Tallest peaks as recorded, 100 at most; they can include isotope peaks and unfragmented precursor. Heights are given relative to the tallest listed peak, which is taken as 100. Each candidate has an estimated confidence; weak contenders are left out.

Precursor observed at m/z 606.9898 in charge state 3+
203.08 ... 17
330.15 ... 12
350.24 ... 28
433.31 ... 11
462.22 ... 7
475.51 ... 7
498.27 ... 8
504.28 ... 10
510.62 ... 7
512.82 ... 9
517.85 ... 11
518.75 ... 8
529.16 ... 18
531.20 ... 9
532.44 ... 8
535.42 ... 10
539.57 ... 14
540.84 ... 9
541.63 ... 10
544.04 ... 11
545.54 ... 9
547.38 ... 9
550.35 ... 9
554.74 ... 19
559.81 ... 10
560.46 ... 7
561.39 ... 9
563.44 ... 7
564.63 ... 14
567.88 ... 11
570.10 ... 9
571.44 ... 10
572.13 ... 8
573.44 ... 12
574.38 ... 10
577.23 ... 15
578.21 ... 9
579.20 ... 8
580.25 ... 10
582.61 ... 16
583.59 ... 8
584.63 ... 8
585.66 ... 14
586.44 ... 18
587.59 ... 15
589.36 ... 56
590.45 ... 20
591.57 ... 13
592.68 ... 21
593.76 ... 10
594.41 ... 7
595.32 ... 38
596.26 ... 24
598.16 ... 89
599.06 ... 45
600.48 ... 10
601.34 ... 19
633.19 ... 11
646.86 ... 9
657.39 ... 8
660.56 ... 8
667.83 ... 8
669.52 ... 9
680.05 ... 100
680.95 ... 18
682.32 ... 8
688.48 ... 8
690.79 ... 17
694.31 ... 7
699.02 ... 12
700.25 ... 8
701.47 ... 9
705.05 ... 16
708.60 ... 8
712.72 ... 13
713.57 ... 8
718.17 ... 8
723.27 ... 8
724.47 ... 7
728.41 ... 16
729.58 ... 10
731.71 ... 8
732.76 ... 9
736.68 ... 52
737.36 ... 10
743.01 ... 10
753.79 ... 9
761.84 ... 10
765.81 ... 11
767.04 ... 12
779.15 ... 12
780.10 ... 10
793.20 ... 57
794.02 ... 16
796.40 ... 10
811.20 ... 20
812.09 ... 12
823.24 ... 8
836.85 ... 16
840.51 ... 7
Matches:
1. FSLIYSEHPFIVPGGR, 95%
Modified residues: none | Calculated monoisotopic mass: 1817.9465 Da | Share of listed intensity explained: 25% | Cleavages seen: 5 of 15
Labelled peaks: 589.36 y11-H2O++ | 598.16 y6 or y11++ | 667.83 b11++ | 680.05 y12++ | 736.68 y13++ | 793.20 y14++ | 840.51 b7

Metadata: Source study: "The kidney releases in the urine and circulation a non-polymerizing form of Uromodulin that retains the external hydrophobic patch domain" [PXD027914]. Organism of origin: Homo sapiens. Sample details: method: Orbitrap Fusion Lumos, trypsin digest, CID. The proteins were cleaved with trypsin. Fragmented by CID. Expect fragment mass errors of up to 0.5 m/z.